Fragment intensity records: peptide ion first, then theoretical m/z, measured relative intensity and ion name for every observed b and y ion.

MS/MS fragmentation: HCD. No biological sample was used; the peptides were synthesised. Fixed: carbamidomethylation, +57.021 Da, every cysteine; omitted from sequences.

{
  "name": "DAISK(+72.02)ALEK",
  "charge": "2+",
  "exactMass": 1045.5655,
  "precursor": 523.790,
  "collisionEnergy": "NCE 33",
  "peaks": [[147.1128,18,"y(1)"],[187.0713,36,"b(2)"],[300.1554,5,"b(3)"],[374.2160,4,"y(6)(2+)"],[387.1874,2,"b(4)"],[430.7580,11,"y(7)(2+)"],[460.2766,12,"y(4)"],[660.3926,23,"y(5)"],[747.4247,100,"y(6)"],[860.5088,35,"y(7)"]]
}

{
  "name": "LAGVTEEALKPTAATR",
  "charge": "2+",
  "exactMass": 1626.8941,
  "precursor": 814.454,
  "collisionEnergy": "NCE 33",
  "peaks": [[175.1190,13,"y(1)"],[185.1284,14,"b(2)"],[242.1499,35,"b(3)"],[341.2183,8,"b(4)"],[347.2037,6,"y(3)"],[442.2660,5,"b(5)"],[519.2885,5,"y(5)"],[529.3036,8,"y(10)(2+)"],[593.8250,5,"y(11)(2+)"],[616.3413,100,"y(6)"],[644.3488,24,"y(12)(2+)"],[700.3512,5,"b(7)"],[722.3937,17,"y(14)(2+)"],[744.4363,42,"y(7)"],[757.9123,12,"y(15)(2+)"],[771.3883,5,"b(8)"],[857.5203,32,"y(8)"],[928.5574,33,"y(9)"],[1057.6000,32,"y(10)"],[1186.6426,24,"y(11)"],[1287.6903,55,"y(12)"],[1443.7802,4,"y(14)"]]
}

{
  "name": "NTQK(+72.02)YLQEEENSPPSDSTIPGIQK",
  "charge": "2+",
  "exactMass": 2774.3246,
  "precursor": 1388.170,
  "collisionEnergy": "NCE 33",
  "peaks": [[275.1714,10,"y(2)"],[542.3297,100,"y(5)"],[544.2725,14,"b(4)"],[707.3359,6,"b(5)"],[843.4935,7,"y(8)"],[1239.6580,18,"y(12)"]]
}

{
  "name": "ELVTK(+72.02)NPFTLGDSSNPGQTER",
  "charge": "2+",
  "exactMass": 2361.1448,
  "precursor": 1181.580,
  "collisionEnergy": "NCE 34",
  "peaks": [[175.1190,33,"y(1)"],[243.1339,26,"b(2)"],[304.1616,13,"y(2)"],[342.2024,18,"b(3)"],[687.3420,78,"y(6)"],[975.4490,47,"y(9)"],[1147.4974,92,"y(11)"],[1260.5815,37,"y(12)"],[1361.6292,35,"y(13)"],[1508.6976,13,"y(14)"],[1605.7504,100,"y(15)"],[1719.7932,26,"y(16)"]]
}

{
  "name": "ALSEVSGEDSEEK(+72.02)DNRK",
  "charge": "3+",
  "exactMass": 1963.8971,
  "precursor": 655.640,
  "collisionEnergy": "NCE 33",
  "peaks": [[147.1128,36,"y(1)"],[185.1284,29,"b(2)"],[272.1605,7,"b(3)"],[303.2139,3,"y(2)"],[366.7036,3,"y(5)(2+)"],[401.2031,4,"b(4)"],[417.2568,19,"y(3)"],[532.2838,10,"y(4)"],[539.2622,11,"y(8)(2+)"],[596.7756,9,"y(9)(2+)"],[661.2969,6,"y(10)(2+)"],[689.8077,34,"y(11)(2+)"],[732.3999,13,"y(5)"],[733.3237,100,"y(12)(2+)"],[782.8579,52,"y(13)(2+)"],[847.3792,15,"y(14)(2+)"],[861.4424,15,"y(6)"],[890.8952,56,"y(15)(2+)"],[947.4373,35,"y(16)(2+)"],[990.4850,7,"y(7)"],[1077.5171,23,"y(8)"],[1192.5441,21,"y(9)"],[1321.5867,5,"y(10)"],[1378.6080,16,"y(11)"],[1465.6401,23,"y(12)"],[1564.7085,3,"y(13)"]]
}

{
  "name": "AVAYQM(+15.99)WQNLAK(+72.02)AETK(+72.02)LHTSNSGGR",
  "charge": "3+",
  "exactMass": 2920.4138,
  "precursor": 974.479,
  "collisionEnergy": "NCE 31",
  "peaks": [[145.0846,3,"y(3)(2+)"],[171.1128,91,"b(2)"],[175.1190,31,"y(1)"],[232.1404,6,"y(2)"],[242.1499,94,"b(3)"],[289.1619,16,"y(3)"],[376.1939,9,"y(4)"],[405.2133,18,"b(4)"],[408.1914,12,"y(8)(2+)"],[490.2368,7,"y(5)"],[533.2719,26,"b(5)"],[564.7914,5,"y(10)(2+)"],[577.2689,29,"y(6)"],[615.3153,27,"y(11)(2+)"],[678.3165,49,"y(7)"],[679.8366,2,"y(12)(2+)"],[680.3073,10,"b(6)"],[715.3552,25,"y(13)(2+)"],[815.3754,100,"y(8)"],[850.9318,38,"y(15)(2+)"],[866.3865,6,"b(7)"],[907.4738,17,"y(16)(2+)"],[928.4595,29,"y(9)"],[964.4952,17,"y(17)(2+)"],[994.4451,2,"b(8)"],[997.4880,4,"b(16)(2+)"],[1028.5245,40,"y(18)(2+)"],[1121.5642,48,"y(19)(2+)"],[1122.5596,22,"b(18)(2+)"],[1128.5756,4,"y(10)"],[1195.0819,12,"y(20)(2+)"],[1221.5721,6,"b(10)"],[1229.6233,7,"y(11)"],[1259.1112,4,"y(21)(2+)"],[1340.6428,16,"y(22)(2+)"],[1345.6476,4,"b(23)(2+)"],[1358.6659,12,"y(12)"],[1425.6956,1,"y(24)(2+)"],[1429.7030,25,"y(13)"],[1629.8191,11,"y(14)"],[1692.8051,2,"b(14)"],[1700.8562,4,"y(15)"]]
}

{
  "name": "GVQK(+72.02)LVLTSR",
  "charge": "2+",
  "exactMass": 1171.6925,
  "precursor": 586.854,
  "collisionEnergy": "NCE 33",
  "peaks": [[157.0972,27,"b(2)"],[175.1190,31,"y(1)"],[262.1510,17,"y(2)"],[285.1557,18,"b(3)"],[363.1987,35,"y(3)"],[476.2827,68,"y(4)"],[485.2718,19,"b(4)"],[499.7977,48,"b(9)(2+)"],[508.8086,4,"y(8)(2+)"],[575.3511,79,"y(5)"],[598.3559,5,"b(5)"],[688.4352,100,"y(6)"],[697.4243,6,"b(6)"],[888.5513,72,"y(7)"],[998.5881,3,"b(9)"],[1016.6099,34,"y(8)"]]
}

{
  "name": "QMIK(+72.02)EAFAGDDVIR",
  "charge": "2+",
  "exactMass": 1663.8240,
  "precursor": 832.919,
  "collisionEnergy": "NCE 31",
  "peaks": [[175.1190,100,"y(1)"],[260.1064,44,"b(2)"],[288.2030,9,"y(2)"],[373.1904,11,"b(3)"],[373.1956,11,"y(7)(2+)"],[387.2714,14,"y(3)"],[502.2984,25,"y(4)"],[582.2737,22,"b(10)(2+)"],[674.3468,22,"y(6)"],[702.3491,3,"b(5)"],[745.3839,61,"y(7)"],[892.4523,19,"y(8)"],[963.4894,54,"y(9)"],[1092.5320,74,"y(10)"],[1163.5402,3,"b(10)"],[1292.6481,25,"y(11)"],[1405.7322,38,"y(12)"]]
}

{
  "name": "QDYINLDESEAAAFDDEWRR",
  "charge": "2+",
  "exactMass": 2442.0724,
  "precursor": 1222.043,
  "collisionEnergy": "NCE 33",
  "peaks": [[175.1190,53,"y(1)"],[244.0928,20,"b(2)"],[407.1561,24,"b(3)"],[646.3420,25,"y(4)"],[726.8287,21,"y(12)(2+)"],[761.3689,28,"y(5)"],[791.3500,63,"y(13)(2+)"],[862.3941,13,"b(7)"],[1100.5007,100,"y(18)(2+)"]]
}